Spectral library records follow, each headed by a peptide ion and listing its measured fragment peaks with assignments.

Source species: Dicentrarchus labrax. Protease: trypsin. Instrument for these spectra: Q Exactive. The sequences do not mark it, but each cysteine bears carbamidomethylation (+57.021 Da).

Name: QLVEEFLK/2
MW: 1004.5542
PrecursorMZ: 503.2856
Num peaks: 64
70.0658 15
72.0815 93 imm V
74.0608 4
84.0449 15 imm E-H2O
84.0814 25 imm K-NH3
86.0970 100 imm L/I
101.0713 6 a1
102.0552 4 imm E
104.0531 11
110.0717 20
120.0810 40 imm F
129.0661 7
129.1023 26 y1-H2O
130.0650 6
130.0865 23 y1-NH3
136.0759 10
143.1179 10
147.1127 34 y1
159.0917 6
167.0554 5
169.1336 3
171.1125 7
175.1191 6
185.1276 3
185.1646 8
186.1240 3
196.1446 21
197.1283 30
199.1803 5
201.1235 7 internal-VE-CO
214.1546 16 a2
224.1391 12 b2-H2O
225.1233 9 b2-NH3
229.1180 9 internal-VE
231.1134 3
233.0029 3
234.1449 4
235.1077 5
242.1497 4 b2
259.0922 6 internal-EE
260.1960 12 y2
277.1188 3 internal-EF
283.3483 5
284.1967 7
296.1967 5
323.2081 5 b3-H2O
358.1604 7 internal-VEE
388.1502 4 internal-EEF-H2O
400.1103 3
406.1602 5 internal-EEF
407.2644 12 y3
452.2499 5 b4-H2O
494.2779 14 precursor-H2O++
536.3077 13 y4
557.3188 4
570.2477 4
581.2915 10 b5-H2O
647.3403 8 y5-H2O
665.3491 19 y5
728.3574 9 b6-H2O
730.0601 3
764.4171 15 y6
787.0652 4
921.2936 3
Probability: 0.99

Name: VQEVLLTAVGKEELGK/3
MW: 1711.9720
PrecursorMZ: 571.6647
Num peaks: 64
120.0810 37
129.1023 24 y1-H2O
130.0864 7 y1-NH3
133.0430 8
136.0758 8
147.1127 12 y1
157.1335 18
159.0918 18
175.1190 14
183.1127 10
185.1284 33
185.1649 9 internal-VL-CO
186.1237 10 y2-H2O
194.0813 13
199.1805 14 internal-LL-CO
201.1233 27 internal-EV-CO
204.1343 23 y2
211.1076 34 b2-NH3
213.1597 10 internal-VL
215.1389 7 internal-LT
227.1756 10 internal-LL
228.1342 47 b2
229.1183 35 internal-EV
233.1646 17
256.1653 44
258.1082 11 internal-QE
317.2181 10 y3
324.1918 9 internal-EVL-H2O
340.1496 15 b3-NH3
341.2545 7
342.2022 23 internal-EVL
357.1765 22 b3
388.2081 29
425.2383 6
444.2455 6
446.2609 6 y4
453.2326 10
516.2906 14 y10++
532.9728 6
540.2886 8
557.2935 10 y5-H2O
575.3069 8 y5
614.3116 8
629.3745 12 y12++
653.3722 11
678.3569 11
685.3784 21
703.3974 7 y6
715.3623 8
743.4294 7 y14++
743.9293 8 y14++ isotope
758.3832 6
760.4196 53 y7
766.4573 8
775.4088 100
798.9476 7 y15-NH3++
828.4482 7
859.4874 35 y8
930.5252 36 y9
959.5292 8
1018.5106 8
1031.5725 53 y10
1144.6580 22 y11
1257.7427 8 y12
Probability: 0.99

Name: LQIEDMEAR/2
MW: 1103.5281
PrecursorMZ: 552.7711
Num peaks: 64
84.0449 8 imm E-H2O
84.0814 8
86.0970 100 imm L/I
101.0714 5 imm Q
102.0554 5 imm E
110.0715 3
120.0809 4
127.0866 6
128.1071 2
129.0659 3
129.1021 10
130.0863 9
131.1179 29
136.0753 6
138.0549 87
147.1127 14
155.0814 17
166.0862 4
169.0974 3
173.1285 5
175.1188 9 y1
196.1443 4
197.1281 6
201.1235 3
202.0530 26
208.0966 7
214.1547 7 a2
215.1393 3
219.0797 26
225.1232 18 b2-NH3
242.1496 46 b2
246.1559 15 y2
260.1965 7
277.0849 7
284.1237 34
348.1217 25
355.1972 12
359.2649 7
375.1982 4 y3
383.1923 24
390.1692 6
397.2074 8
433.2106 2
461.2068 3
468.2809 4
474.2919 3
487.2252 8 y8-H2O++
496.2755 10
506.2390 16 y4
508.2394 3
508.2872 3
519.7959 7
621.2650 15 y5
625.3177 4
642.3813 42
662.3608 3
732.2955 3 y6-H2O
750.3086 23 y6
755.4644 10
862.4736 3
863.3914 35 y7
866.4942 2
884.5067 9
974.4205 4 y8-NH3
Probability: 0.99

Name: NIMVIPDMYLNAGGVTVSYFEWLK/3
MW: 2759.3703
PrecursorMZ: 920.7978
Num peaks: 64
200.1395 100 a2
203.1213 15 internal-MV-CO
213.0870 29 internal-PD
217.1369 13
228.1344 87 b2
231.1161 13 internal-MV
232.1407 13
260.1968 12 y2
327.2029 13
331.1802 10 a3
341.2184 14
344.1265 22 internal-PDM
344.1982 11 internal-IMV
359.1745 91 b3
415.1291 16
416.2620 10
442.7307 11
446.2758 43 y3
458.2432 74 b4
463.1974 15 internal-FEW
479.1957 11
507.1898 14 internal-PDMY
508.2901 11
517.2076 19
527.2146 13 internal-SYFE
571.3258 22 b5
575.3197 17 y4
592.2803 15
620.2726 18 internal-PDMYL
648.2997 10
701.3287 14
713.2968 12
717.2902 12
722.3856 13 y5
734.3173 25 internal-PDMYLN
787.1000 11
805.3560 12
809.4512 34
885.4493 18 y6
886.4415 12
914.4388 9 b8
922.5381 28
945.4514 25
972.4813 50 y7
1022.4730 19
1044.5277 10
1053.5729 33
1071.5510 27 y8
1077.5192 10 b9
1124.6141 64
1157.6090 15
1172.6023 48 y9
1195.6531 95
1213.6538 15
1308.7354 52
1328.6932 12 y11
1385.7147 39 y12
1436.7908 21
1469.7111 12
1523.8400 14
1570.7855 15 y14
2336.0608 11
2610.1819 10
2656.0181 10
Probability: 0.99

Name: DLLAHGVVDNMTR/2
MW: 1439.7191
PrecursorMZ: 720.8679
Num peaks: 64
102.0551 4
110.0717 55 imm H
120.0809 8
129.1024 14
130.0863 5
136.0757 8
138.0548 7
143.1179 4
147.1128 11
155.0817 6
157.1339 4 internal-LA-CO
159.1129 6
166.0616 4
173.1283 4
175.1193 18 y1
181.1082 7 internal-AH-CO
185.1283 7 internal-LA
195.0875 10 internal-HG
199.1802 4
201.1234 36 a2
204.1344 5
209.1033 17 internal-AH
211.1452 4
219.0795 6
221.0919 5
229.1185 56 b2
232.1109 5
237.1227 6
244.0928 8
258.1447 5
283.3450 5
297.1808 6
298.1398 5
320.1599 6
322.1872 5 internal-LAH
337.1971 6
342.2022 29 b3
379.2072 8 internal-LAHG
413.2391 9 b4
434.2411 5
505.2767 5
514.7517 30 y9++
521.2499 40 y4
522.3030 11 a5
532.7499 8
550.3009 8 b5
550.7703 8
606.8112 4 y11++
607.3178 10 b6
636.2747 12 y5
665.8071 5
673.7205 4
706.3846 7 b7
711.8569 6 precursor-H2O++
723.3506 7
735.3458 25 y6
834.4108 14 y7
843.4656 14
888.4217 4
891.4354 100 y8
909.4395 6
1028.4890 40 y9
1099.5298 20 y10
1212.6125 6 y11
Probability: 0.99